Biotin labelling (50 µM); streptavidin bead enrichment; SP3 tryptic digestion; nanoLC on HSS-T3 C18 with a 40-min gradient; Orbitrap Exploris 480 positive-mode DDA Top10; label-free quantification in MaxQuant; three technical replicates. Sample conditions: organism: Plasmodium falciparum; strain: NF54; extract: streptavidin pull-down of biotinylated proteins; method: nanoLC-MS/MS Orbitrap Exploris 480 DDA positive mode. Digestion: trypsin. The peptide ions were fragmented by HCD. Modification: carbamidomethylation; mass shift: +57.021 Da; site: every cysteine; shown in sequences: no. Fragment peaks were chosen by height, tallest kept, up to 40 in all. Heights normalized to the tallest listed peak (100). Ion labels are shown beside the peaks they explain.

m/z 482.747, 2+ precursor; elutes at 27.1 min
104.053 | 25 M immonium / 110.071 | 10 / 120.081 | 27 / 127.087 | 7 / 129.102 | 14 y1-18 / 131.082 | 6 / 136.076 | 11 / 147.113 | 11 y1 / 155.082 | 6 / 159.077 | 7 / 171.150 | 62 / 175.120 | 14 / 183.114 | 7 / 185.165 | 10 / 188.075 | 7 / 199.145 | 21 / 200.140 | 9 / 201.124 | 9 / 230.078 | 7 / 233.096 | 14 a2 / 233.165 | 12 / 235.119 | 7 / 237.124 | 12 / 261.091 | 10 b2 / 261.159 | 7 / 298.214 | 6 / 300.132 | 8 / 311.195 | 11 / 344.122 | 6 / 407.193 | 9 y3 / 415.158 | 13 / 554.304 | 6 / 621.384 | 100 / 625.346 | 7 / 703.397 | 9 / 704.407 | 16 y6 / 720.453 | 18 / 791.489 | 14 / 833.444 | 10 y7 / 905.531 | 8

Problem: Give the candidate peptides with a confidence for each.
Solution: MEALLMEK (prob. 0.99)
Probable co-eluting peptide: VVIDNNAVPHLVR, 3+, precursor 482.61. Ions: y1 175.12, b2 199.15, y5 621.38, y6 720.45, y7 791.49, y8 905.53